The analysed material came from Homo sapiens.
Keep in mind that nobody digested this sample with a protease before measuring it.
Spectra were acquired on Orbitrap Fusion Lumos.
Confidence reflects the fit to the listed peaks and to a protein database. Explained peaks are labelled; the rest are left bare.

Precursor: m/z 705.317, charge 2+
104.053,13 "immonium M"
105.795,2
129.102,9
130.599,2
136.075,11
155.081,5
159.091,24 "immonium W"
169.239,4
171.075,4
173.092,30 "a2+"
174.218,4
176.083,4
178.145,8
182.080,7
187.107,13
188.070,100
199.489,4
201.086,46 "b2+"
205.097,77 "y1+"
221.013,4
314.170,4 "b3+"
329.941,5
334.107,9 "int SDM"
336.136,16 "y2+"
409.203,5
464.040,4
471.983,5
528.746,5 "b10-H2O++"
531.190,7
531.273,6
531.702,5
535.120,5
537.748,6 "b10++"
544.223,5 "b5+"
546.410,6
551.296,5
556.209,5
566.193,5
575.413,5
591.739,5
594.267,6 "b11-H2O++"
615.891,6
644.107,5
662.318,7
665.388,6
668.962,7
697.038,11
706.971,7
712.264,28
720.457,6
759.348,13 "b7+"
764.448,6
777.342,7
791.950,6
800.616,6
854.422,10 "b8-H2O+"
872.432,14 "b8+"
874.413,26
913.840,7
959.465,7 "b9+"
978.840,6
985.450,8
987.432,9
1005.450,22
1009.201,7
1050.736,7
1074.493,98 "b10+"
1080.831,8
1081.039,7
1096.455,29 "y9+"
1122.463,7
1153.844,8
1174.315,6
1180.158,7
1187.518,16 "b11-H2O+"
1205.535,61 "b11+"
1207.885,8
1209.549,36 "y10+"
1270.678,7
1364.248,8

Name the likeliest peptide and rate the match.
#1 AELDDKSISDMW - very strong, 99%